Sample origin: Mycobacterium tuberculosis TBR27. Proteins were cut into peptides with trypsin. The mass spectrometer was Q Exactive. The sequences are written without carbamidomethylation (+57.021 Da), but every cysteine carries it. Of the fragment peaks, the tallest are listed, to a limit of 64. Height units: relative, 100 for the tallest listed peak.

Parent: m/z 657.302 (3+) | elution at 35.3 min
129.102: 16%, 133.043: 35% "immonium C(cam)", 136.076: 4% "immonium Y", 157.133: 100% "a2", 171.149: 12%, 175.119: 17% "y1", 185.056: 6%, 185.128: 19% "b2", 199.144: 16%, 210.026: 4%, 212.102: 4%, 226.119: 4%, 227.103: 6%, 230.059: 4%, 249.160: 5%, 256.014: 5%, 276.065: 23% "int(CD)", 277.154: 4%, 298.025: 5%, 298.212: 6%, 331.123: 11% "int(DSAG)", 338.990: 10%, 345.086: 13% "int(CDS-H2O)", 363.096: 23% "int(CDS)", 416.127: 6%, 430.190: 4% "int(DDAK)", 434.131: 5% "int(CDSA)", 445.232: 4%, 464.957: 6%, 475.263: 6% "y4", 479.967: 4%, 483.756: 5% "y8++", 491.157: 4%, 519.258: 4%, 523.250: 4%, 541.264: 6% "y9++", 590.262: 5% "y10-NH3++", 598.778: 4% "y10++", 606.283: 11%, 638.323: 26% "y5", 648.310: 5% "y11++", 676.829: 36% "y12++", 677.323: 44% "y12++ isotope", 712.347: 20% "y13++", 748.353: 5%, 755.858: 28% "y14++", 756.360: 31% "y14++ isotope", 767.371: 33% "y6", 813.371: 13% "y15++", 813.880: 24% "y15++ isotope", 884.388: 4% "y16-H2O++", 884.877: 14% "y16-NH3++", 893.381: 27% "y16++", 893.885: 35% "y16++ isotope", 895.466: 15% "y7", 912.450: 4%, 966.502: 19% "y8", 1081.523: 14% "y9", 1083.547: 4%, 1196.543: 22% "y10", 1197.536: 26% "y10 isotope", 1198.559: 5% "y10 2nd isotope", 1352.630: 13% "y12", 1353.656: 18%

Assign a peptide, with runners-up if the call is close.
AICDSAGVDDAKEYNSVR
Probability: 0.99

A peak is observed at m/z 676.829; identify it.
m/z 676.829 represents y12++, namely the last 12 residues (GVDDAKEYNSVR), charge 2+.

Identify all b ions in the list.
b2.